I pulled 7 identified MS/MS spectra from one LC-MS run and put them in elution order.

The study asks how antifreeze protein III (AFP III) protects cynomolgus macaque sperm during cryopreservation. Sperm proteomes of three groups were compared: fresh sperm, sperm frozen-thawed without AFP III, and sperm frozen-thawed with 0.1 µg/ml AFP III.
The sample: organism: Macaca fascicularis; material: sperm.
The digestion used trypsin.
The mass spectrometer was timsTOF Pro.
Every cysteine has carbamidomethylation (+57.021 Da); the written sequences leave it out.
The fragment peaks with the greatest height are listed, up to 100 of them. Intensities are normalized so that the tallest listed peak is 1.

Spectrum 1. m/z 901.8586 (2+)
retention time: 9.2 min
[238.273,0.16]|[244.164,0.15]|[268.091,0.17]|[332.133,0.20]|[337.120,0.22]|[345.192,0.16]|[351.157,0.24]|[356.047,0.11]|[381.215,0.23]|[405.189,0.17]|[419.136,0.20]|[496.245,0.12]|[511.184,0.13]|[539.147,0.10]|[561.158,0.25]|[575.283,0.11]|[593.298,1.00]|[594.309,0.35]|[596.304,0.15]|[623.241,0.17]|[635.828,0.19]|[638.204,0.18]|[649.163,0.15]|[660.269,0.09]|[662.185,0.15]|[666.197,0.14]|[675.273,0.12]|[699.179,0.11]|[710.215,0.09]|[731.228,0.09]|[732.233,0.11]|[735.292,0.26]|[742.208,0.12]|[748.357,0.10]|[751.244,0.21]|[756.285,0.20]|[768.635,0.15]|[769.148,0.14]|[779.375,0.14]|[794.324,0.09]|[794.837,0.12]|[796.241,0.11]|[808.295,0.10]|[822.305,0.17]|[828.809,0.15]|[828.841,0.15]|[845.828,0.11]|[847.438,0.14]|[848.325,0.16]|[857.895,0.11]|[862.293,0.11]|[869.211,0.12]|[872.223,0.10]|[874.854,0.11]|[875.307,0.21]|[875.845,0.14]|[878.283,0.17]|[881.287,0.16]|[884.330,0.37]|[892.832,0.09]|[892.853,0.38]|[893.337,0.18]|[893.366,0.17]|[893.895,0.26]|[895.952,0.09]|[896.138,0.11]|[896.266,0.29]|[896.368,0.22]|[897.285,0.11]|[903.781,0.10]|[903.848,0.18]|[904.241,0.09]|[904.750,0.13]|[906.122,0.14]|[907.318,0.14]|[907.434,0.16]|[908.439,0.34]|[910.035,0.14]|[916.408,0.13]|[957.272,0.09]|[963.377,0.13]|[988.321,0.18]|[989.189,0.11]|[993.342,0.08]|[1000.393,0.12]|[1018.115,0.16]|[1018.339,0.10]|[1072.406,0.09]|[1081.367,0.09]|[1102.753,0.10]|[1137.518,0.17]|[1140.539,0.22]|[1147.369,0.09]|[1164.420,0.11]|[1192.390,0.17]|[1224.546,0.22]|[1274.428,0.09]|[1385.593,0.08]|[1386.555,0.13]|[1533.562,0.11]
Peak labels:
593.298 y5
892.853 precursor-18^2
561.158 b5-18
1224.546 y10
419.136 b4
893.337 precursor-17^2
638.204 a6
1137.518 y9
907.434 y7
828.809 b14^2
244.164 y2
666.197 b6
779.375 y6
496.245 y4
575.283 y5-18
Proposed peptide: ESSDCSTEQWPDHPK
Confidence in the match: 99%
Modifications: only the fixed ones | Monoisotopic mass: 1801.7213 Da | Explained intensity: 22%

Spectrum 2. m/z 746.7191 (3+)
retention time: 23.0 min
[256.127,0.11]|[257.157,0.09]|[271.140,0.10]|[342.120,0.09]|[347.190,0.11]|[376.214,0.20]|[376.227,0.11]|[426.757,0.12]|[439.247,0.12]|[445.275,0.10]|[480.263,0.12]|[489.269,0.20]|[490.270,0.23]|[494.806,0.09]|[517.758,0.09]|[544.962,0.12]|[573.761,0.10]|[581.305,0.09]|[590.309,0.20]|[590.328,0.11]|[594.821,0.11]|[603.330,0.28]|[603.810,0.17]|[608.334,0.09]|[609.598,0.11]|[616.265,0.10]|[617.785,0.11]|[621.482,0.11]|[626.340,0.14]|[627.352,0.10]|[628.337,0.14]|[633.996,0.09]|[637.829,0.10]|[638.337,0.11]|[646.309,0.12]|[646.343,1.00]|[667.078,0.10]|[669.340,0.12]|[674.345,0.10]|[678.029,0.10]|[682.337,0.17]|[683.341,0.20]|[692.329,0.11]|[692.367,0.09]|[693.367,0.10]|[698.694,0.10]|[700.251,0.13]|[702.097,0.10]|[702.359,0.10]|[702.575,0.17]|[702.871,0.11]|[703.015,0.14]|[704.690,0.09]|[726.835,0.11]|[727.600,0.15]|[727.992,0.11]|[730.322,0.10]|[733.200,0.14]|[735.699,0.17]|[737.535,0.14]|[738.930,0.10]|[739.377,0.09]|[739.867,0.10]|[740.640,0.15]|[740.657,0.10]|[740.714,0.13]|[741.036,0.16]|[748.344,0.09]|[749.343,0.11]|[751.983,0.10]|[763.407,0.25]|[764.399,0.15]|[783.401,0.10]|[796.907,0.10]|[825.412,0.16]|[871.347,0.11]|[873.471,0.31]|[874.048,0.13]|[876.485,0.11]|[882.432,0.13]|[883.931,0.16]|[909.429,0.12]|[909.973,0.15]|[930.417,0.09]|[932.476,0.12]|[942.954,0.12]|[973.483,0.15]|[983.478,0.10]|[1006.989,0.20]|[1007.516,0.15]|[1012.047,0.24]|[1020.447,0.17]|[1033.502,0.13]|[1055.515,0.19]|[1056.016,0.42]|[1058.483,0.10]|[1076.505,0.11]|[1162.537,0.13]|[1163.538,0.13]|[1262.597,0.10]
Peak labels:
646.343 y6
1056.016 y19^2 iso1
873.471 y8
603.330 b11^2
763.407 b7
683.341 b12^2
376.214 y3
489.269 b9^2
1006.989 y18^2
1055.515 y19^2
741.036 precursor-17^3
825.412 b15^2
973.483 b18-18^2
626.340 b6
628.337 y6-18
740.714 precursor-18^3
1033.502 y9
1163.538 y10 iso1
1162.537 y10
882.432 b16^2
480.263 b9-18^2
876.485 b8
594.821 b11-17^2
256.127 int. PSA
674.345 b12-18^2
271.140 int. VGN
796.907 b14^2
257.157 y2-18
608.334 b6-18
Proposed peptide: KPSALEHITVECQVGNVTQK
Confidence in the match: 99%
Modifications: only the fixed ones | Monoisotopic mass: 2237.1474 Da | Explained intensity: 40%

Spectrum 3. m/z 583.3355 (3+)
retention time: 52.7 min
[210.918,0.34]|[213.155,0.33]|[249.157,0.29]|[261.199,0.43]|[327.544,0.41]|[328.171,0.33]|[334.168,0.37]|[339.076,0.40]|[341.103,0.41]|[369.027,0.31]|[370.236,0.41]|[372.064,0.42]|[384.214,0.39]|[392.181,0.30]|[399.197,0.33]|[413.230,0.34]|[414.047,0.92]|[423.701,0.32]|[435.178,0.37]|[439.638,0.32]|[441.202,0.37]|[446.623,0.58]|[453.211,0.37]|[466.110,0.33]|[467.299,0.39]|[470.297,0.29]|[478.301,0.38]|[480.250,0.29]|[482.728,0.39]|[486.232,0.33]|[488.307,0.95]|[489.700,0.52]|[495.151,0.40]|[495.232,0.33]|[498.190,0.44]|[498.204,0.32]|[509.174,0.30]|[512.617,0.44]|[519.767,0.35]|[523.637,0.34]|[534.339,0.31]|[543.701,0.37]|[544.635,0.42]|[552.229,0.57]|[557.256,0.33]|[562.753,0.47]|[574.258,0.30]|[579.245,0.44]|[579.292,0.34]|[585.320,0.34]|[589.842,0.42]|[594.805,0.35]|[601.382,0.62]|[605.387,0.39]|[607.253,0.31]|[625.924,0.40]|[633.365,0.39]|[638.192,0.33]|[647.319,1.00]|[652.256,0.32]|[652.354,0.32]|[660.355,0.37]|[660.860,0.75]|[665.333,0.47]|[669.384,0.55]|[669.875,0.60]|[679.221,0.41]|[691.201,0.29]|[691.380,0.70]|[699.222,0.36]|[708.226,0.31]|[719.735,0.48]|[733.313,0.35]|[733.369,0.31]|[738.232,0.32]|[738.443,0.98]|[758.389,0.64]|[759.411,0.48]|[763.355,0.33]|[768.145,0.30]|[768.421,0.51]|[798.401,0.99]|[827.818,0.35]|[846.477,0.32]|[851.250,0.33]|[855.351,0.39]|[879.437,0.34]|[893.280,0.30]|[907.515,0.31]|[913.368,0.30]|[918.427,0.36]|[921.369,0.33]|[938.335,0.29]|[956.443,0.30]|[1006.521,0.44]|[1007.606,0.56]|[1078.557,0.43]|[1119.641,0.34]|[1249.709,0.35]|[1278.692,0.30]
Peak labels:
798.401 b9
738.443 y6
488.307 y4
601.382 y5
1007.606 y9
768.421 y15^2
759.411 y15-18^2
512.617 y15^3
589.842 y11^2
633.365 y12^2
660.355 y13-17^2
213.155 b2
470.297 y4-18
Proposed peptide: VLAQASGNGVIHLLDLK
Confidence in the match: 99%
Modifications: none | Monoisotopic mass: 1746.9992 Da | Explained intensity: 18%

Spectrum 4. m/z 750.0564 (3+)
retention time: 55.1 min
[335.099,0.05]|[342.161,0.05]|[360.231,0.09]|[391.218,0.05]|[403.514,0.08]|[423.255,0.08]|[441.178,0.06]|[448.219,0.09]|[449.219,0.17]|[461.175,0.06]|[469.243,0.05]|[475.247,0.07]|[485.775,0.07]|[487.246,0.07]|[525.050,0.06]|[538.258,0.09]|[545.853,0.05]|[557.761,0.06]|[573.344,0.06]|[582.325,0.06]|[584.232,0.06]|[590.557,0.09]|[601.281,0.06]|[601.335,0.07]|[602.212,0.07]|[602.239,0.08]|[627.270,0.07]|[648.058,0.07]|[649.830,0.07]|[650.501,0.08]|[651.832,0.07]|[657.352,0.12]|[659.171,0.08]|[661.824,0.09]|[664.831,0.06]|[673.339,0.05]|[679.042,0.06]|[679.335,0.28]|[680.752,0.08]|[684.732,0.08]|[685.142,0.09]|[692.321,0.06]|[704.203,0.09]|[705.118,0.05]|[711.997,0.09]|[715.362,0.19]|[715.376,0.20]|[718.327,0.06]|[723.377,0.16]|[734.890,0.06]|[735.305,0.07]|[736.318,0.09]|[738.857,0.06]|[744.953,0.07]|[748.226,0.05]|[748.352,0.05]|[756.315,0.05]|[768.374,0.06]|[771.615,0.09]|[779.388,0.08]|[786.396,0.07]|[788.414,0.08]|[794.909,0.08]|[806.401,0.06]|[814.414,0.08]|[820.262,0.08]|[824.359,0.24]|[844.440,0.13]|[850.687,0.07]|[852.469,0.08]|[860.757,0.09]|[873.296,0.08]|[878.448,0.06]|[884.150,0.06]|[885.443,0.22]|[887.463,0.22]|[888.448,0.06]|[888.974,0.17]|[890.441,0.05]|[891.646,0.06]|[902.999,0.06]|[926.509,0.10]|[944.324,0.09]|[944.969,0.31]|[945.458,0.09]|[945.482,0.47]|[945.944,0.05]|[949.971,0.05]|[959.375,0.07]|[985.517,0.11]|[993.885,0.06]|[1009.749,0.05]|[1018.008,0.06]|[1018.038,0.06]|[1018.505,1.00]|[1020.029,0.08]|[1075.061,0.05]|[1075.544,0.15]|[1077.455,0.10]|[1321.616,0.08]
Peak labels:
1018.505 y17^2
944.969 y16^2
887.463 y15^2
715.376 y6
844.440 b15^2
657.352 b6-18
985.517 b17-17^2
360.231 b3
448.219 y3
475.247 b4
786.396 b7-18
878.448 y15-18^2
1075.061 y18^2
391.218 int. PHR
Proposed peptide: VIFDSLEPHREPLPGIWDK
Confidence in the match: 90%
Modifications: none | Monoisotopic mass: 2247.1688 Da | Explained intensity: 26%

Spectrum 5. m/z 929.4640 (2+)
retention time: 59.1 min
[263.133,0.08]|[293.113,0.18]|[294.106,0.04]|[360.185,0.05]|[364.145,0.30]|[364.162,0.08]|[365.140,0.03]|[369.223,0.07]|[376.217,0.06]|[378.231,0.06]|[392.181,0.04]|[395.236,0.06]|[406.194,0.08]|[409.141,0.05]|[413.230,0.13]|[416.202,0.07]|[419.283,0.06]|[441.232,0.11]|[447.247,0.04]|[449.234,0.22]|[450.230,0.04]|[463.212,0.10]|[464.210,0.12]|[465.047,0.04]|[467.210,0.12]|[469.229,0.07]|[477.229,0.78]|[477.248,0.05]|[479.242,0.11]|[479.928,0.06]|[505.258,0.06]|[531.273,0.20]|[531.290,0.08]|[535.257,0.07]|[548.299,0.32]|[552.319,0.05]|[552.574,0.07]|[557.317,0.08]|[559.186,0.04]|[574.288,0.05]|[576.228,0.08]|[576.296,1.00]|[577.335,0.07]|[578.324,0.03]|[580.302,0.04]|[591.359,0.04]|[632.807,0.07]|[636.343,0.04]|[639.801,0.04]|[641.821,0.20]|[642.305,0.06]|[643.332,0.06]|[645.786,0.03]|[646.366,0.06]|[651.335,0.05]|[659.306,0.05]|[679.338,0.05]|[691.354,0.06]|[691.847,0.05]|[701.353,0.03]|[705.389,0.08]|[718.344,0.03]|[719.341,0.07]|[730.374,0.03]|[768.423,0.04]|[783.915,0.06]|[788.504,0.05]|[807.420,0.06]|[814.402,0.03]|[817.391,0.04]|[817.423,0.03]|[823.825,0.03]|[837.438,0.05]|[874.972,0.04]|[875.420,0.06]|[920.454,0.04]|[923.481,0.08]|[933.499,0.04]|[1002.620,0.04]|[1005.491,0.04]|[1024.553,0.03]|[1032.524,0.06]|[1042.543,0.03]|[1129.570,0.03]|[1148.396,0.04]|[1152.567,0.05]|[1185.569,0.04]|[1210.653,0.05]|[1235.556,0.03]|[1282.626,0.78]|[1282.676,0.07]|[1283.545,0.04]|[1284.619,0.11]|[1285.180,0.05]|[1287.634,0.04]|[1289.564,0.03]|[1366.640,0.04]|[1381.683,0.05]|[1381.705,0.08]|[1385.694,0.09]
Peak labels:
576.296 b5
477.229 b4
1282.626 y11
548.299 a5
364.145 b3
449.234 a4
641.821 y11^2
293.113 b2
1381.705 y12
406.194 int. LEY
632.807 y11-18^2
691.354 y12^2
651.335 y5
580.302 y4
920.454 precursor-18^2
1185.569 y10
730.374 b7
814.402 y6
817.423 b8
Proposed peptide: YEALVPGSINYALEYR
Confidence in the match: 99%
Modifications: none | Monoisotopic mass: 1856.9309 Da | Explained intensity: 47%

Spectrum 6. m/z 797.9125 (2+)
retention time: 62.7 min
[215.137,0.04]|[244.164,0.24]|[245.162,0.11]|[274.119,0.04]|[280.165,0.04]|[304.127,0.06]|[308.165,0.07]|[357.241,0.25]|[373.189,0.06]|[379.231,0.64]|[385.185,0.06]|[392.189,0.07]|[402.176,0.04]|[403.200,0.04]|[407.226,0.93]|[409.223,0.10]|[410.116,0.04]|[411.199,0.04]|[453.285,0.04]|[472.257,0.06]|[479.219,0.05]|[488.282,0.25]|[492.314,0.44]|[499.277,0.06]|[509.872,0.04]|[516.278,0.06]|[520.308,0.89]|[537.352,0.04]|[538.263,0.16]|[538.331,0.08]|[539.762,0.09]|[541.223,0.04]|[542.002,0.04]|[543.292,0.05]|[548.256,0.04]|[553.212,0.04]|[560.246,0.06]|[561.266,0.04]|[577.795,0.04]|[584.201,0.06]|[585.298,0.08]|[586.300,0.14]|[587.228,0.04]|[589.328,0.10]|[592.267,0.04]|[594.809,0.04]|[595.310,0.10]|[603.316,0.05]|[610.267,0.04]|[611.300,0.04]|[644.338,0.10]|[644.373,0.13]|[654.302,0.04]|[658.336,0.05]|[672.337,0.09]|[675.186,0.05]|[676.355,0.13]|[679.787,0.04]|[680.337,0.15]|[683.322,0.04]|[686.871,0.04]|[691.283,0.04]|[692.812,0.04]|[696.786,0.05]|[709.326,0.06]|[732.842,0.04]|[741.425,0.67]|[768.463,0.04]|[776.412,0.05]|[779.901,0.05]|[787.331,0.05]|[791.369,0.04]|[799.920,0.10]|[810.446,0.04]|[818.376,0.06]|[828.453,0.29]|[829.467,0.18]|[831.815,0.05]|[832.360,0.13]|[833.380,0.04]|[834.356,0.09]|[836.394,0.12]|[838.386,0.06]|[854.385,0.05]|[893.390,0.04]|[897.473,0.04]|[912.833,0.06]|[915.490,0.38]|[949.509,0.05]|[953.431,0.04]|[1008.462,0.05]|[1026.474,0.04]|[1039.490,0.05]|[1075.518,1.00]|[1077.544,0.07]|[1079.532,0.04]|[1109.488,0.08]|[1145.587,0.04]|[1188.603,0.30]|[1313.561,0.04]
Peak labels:
1075.518 y10
407.226 b4
520.308 b5
741.425 y7
379.231 a4
492.314 a5
915.490 y9
1188.603 y11
828.453 y8
488.282 y4
244.164 y2
538.263 y10^2
680.337 b6
644.373 y6
836.394 b8-18
644.338 y12^2
472.257 int. VVIC
385.185 int. PGVM
373.189 int. VIC
1008.462 b10
280.165 a3
274.119 int. IC
594.809 y11^2
897.473 y9-18
810.446 y8-18
Proposed peptide: [Gln->pyro-Glu]-QPVVICSSPGVMLPK
Confidence in the match: 99%
Modifications: cyclisation to pyroglutamate on the N-terminus | Monoisotopic mass: 1593.8259 Da | Explained intensity: 61%

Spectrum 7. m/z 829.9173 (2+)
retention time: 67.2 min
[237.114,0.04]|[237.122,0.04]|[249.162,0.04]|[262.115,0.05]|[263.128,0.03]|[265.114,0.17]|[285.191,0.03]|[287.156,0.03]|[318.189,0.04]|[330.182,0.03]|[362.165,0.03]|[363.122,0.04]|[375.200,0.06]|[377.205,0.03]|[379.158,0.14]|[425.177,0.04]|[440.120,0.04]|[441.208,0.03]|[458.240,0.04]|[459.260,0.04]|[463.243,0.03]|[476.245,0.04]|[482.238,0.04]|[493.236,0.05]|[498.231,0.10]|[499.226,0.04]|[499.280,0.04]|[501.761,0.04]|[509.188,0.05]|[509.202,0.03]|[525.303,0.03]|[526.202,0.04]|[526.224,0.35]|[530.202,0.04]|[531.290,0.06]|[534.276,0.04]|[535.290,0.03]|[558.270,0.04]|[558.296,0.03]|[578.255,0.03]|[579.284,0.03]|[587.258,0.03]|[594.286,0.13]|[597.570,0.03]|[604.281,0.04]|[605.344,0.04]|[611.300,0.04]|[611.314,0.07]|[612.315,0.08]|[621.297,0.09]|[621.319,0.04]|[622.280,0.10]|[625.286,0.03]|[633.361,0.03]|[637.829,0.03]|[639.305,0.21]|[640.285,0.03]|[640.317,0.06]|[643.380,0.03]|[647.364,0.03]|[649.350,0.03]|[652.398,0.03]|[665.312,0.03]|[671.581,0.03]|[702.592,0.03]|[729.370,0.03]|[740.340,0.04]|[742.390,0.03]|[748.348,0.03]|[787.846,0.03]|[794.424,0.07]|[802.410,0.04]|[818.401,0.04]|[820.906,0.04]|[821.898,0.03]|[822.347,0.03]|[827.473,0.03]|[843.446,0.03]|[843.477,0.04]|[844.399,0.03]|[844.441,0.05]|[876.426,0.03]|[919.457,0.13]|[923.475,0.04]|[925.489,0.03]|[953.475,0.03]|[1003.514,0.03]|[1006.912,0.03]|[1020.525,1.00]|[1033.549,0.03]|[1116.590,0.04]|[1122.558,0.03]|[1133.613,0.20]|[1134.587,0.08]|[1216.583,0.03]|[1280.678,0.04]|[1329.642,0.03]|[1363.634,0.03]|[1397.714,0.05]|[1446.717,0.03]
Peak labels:
1020.525 y9
526.224 b4
639.305 b5
1133.613 y10
265.114 b2
379.158 b3
498.231 a4
622.280 b5-17
621.297 b5-18
611.314 a5
794.424 y7
375.200 int. NFL
262.115 int. NF
1280.678 y11
923.475 y8
820.906 precursor-18^2
237.122 a2
501.761 y9-18^2
1116.590 y10-17
425.177 int. YNF
534.276 y5
647.364 y6
558.296 y10-18^2
509.202 b4-17
463.243 y4
1003.514 y9-17
Proposed peptide: TYNFLPEFLASTQK
Confidence in the match: 99%
Modifications: none | Monoisotopic mass: 1657.8352 Da | Explained intensity: 52%